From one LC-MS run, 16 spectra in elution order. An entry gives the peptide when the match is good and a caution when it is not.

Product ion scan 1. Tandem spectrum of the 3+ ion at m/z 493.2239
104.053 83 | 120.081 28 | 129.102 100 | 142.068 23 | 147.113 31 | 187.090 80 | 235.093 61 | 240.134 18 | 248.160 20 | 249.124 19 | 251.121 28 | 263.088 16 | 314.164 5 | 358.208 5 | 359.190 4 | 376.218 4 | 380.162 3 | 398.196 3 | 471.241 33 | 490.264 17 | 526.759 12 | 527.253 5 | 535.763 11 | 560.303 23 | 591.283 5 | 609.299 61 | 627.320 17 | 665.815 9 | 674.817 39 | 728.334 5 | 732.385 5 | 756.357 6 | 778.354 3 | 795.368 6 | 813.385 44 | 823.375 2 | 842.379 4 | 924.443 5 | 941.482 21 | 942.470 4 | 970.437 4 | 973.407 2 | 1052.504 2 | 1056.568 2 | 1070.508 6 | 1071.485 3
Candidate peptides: unknown

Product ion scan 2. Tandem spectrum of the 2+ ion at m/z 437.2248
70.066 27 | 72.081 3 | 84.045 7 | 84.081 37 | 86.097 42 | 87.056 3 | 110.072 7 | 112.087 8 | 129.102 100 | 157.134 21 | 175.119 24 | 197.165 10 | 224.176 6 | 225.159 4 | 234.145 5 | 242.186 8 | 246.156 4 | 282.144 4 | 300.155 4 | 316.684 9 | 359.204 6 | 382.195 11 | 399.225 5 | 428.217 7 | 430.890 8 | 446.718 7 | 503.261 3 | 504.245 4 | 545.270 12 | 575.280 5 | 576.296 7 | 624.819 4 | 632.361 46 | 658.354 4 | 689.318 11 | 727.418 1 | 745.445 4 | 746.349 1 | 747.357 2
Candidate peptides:
1. ALNAEEAR: 80%
Interpreted peaks: imm(E-H2O) = 84.05; imm(L/I) = 86.10; imm(N) = 87.06; imm(R-NH3) = 112.09; a2 = 157.13; y1 = 175.12; y2 = 246.16; b3-NH3 = 282.14; prec-H2O++ = 428.22; y4 = 504.25; y5 = 575.28; y6 = 689.32

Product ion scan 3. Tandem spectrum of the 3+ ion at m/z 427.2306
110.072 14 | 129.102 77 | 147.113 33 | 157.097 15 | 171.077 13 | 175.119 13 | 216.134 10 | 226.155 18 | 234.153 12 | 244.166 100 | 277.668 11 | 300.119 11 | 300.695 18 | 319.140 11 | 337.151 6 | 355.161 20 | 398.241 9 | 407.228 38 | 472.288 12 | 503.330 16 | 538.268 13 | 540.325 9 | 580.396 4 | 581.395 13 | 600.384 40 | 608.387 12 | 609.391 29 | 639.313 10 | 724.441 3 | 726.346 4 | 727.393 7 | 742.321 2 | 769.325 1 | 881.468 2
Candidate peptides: none found

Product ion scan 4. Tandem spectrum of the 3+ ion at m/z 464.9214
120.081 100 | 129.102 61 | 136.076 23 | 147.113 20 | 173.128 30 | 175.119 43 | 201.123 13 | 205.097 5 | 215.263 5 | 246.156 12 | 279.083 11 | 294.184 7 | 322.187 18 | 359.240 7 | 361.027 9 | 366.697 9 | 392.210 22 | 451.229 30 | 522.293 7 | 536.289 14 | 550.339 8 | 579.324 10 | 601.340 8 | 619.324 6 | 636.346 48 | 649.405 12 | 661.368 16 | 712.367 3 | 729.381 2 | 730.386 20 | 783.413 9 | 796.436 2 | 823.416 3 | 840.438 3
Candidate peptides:
1. YRQQRPLEFR: 75%
Interpreted peaks: imm(F) = 120.08; imm(Y) = 136.08; y1 = 175.12; y2 = 322.19; b5++ = 366.70; y3 = 451.23; b8++ = 536.29; y5 = 661.37

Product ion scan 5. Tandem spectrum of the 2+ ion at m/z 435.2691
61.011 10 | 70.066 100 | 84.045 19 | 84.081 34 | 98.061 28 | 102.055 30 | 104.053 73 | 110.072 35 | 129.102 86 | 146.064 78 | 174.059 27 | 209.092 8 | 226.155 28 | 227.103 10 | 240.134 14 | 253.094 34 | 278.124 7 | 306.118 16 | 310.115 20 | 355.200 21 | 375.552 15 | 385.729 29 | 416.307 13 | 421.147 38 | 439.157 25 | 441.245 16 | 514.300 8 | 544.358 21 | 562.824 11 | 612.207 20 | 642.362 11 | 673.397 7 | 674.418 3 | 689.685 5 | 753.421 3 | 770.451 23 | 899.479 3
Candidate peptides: unknown

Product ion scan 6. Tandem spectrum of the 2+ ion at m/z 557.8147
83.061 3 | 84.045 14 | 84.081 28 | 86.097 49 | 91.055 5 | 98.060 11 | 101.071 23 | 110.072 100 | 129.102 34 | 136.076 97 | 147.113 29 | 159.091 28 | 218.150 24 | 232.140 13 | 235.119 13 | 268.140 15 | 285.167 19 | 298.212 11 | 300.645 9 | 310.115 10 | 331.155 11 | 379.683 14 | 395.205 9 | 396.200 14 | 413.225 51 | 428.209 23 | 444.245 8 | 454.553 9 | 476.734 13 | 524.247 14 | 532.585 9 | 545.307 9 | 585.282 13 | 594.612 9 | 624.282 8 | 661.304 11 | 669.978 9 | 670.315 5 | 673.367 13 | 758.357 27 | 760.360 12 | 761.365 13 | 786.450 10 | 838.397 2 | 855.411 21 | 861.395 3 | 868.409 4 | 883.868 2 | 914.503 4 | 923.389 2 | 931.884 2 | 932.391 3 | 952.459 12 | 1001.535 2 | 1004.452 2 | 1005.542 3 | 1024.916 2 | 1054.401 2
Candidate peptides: not identified

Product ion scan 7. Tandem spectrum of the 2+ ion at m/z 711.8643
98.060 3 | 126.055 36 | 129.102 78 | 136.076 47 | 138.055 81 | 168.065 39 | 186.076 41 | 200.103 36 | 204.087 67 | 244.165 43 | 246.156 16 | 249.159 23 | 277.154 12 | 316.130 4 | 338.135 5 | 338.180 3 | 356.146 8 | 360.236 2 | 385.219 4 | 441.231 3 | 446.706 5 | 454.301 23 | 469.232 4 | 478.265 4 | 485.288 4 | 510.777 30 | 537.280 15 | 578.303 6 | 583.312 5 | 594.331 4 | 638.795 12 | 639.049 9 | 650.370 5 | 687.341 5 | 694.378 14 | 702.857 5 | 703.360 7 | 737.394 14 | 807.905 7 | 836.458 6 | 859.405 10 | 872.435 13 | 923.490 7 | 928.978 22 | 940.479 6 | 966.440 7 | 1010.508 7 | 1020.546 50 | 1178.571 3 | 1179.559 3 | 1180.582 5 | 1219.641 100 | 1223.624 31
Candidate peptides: none found

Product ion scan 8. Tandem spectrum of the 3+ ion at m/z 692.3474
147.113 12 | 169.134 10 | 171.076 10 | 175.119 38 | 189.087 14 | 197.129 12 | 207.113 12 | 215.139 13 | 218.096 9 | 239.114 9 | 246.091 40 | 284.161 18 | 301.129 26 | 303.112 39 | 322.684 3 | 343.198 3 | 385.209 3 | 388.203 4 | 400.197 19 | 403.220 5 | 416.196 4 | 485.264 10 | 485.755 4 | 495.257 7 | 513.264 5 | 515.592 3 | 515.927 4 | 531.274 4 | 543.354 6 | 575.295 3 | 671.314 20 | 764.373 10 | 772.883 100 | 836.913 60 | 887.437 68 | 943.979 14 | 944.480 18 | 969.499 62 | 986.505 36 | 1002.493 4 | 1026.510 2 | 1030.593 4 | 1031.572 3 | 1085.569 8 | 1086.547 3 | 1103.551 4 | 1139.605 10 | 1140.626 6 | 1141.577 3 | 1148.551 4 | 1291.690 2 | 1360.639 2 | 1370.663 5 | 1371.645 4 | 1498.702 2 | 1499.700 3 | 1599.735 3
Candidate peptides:
1. STLTGAPAPTVRHDFSFDR: 90%
Theoretical neutral mass: 2074.0232 Da
Interpreted peaks: b2-H2O = 171.08; y1 = 175.12; b2 = 189.09; int. TL-H2O = 197.13; int. TL = 215.14; b3-H2O = 284.16; int. LTGA = 343.20; b4-H2O = 385.21; b4 = 403.22; b6-H2O = 513.26; b6 = 531.27; y5 = 671.31; y13-NH3++ = 764.37; y13++ = 772.88; y15++ = 836.91; y16++ = 887.44; y17++ = 943.98; y17++ M+1 = 944.48
Apparently also in the isolation window: NMGLPAQDLSNPK [z=2] - y1 = 147.11; b2 = 246.09; b3 = 303.11; b4 = 416.20; y9 = 969.50; y11 = 1139.61

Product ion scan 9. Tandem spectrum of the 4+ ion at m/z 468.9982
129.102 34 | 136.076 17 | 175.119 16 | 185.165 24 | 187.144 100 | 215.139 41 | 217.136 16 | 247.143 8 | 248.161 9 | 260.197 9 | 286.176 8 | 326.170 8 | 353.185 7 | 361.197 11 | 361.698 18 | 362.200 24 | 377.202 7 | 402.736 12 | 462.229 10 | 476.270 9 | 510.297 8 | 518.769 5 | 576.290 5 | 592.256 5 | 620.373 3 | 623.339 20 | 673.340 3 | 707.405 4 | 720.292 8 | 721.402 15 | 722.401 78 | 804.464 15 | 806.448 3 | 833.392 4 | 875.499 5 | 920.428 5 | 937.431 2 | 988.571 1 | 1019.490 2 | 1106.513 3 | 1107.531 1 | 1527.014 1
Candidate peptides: unassigned

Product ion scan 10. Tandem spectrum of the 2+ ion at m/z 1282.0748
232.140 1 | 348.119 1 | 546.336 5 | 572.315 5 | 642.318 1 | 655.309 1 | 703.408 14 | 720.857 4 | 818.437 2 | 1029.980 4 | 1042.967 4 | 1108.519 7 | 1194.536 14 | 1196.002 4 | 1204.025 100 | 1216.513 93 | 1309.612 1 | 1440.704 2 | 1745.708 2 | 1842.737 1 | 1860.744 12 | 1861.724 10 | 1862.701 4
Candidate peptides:
1. M[+15.9949]AETLEFNDIFQEVKGSM[+15.9949]NDGR: 55%
Interpreted peaks: y2 = 232.14; b3 = 348.12; b18-H2O++ = 1042.97; y10 = 1108.52

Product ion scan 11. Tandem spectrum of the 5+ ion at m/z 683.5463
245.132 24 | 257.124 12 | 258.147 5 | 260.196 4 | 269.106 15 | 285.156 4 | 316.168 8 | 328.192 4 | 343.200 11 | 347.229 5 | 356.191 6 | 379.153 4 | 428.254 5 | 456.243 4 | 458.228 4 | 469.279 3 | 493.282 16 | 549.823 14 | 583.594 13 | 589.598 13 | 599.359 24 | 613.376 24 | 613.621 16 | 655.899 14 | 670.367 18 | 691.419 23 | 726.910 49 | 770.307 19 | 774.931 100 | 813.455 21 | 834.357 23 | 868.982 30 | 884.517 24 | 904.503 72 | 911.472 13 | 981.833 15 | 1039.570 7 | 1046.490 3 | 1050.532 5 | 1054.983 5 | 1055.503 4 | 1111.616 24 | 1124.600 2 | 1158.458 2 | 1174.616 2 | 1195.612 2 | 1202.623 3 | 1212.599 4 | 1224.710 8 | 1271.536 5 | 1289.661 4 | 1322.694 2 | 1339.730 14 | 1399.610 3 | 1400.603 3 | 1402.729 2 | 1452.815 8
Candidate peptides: unidentified

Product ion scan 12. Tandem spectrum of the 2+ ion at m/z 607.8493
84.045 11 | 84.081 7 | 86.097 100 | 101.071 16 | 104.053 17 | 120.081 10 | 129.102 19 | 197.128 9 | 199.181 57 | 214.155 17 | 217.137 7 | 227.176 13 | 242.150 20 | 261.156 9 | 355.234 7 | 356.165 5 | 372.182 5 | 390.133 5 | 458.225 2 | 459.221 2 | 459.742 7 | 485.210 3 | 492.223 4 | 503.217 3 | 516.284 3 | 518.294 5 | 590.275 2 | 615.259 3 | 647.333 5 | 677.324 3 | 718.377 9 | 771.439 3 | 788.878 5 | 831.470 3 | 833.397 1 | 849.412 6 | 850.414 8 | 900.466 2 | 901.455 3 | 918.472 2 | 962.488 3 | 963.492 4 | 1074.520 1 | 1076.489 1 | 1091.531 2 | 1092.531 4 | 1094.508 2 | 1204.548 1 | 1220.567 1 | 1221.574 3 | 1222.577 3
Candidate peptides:
1. GLAAALLLCQNK: 40%
Interpreted peaks: imm(Q-NH3) = 84.05; imm(K-NH3) = 84.08; imm(L/I) = 86.10; imm(Q) = 101.07; y1-H2O = 129.10; a3 = 214.16; b3 = 242.15; y2 = 261.16; y3-NH3 = 372.18; y4 = 492.22; y7 = 831.47
Apparently also in the isolation window: LIQLMEEIMAEKENK [z=3] - b2 = 227.18; b3 = 355.23; y4 = 518.29; y5 = 647.33; y6 = 718.38; y7 = 849.41

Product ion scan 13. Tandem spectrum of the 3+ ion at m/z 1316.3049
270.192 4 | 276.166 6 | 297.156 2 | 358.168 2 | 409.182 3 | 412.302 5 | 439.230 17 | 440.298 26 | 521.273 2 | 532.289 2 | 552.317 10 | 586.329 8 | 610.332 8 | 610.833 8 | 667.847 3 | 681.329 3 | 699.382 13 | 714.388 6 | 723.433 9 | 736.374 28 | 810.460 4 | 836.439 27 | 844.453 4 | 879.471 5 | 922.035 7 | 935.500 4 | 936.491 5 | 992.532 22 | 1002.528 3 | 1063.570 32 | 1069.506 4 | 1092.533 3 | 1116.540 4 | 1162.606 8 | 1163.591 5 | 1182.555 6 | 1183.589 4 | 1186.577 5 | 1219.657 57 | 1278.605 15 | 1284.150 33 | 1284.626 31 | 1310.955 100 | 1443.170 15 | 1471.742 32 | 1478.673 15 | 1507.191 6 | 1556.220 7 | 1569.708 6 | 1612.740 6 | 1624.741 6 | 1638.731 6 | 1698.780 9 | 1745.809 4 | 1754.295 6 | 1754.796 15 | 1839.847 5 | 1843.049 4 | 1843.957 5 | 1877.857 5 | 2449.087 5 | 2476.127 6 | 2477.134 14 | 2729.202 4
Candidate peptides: no peptide assigned

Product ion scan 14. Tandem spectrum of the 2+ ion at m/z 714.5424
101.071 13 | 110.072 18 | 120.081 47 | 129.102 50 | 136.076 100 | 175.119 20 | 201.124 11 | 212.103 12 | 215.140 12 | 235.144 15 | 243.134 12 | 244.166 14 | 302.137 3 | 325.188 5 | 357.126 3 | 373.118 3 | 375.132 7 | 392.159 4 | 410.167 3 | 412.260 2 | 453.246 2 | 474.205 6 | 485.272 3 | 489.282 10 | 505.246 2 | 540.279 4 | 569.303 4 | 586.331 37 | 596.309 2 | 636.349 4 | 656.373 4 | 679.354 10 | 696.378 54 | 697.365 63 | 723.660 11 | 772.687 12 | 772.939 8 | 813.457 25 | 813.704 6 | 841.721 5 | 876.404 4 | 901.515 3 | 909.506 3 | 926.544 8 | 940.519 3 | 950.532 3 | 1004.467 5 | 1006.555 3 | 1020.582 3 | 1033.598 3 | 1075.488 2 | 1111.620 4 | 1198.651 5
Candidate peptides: unknown

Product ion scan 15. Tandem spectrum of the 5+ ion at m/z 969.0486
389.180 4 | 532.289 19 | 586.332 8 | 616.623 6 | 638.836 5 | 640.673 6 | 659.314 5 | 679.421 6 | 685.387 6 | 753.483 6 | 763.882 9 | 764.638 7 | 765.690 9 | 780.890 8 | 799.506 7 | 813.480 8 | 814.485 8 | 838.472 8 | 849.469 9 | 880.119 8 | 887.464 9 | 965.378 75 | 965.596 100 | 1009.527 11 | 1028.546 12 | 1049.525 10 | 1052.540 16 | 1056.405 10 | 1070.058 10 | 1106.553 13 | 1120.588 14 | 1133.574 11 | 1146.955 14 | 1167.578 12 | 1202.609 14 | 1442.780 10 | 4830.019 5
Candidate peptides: not identified

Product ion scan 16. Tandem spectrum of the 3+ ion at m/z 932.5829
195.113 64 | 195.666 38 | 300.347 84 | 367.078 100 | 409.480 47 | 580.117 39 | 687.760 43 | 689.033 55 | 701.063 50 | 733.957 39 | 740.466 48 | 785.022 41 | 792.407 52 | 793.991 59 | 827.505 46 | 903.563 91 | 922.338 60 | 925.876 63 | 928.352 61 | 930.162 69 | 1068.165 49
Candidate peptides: none found

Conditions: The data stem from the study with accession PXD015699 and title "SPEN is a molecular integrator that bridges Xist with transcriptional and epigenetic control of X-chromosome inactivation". Sample source (organism): Mus musculus. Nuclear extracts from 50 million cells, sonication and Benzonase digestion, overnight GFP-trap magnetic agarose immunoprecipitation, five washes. Sample conditions: material: nuclear extract; extract: GFP-trap immunoprecipitate. For digestion, trypsin was used. Acquisition: HCD on Q Exactive HF-X.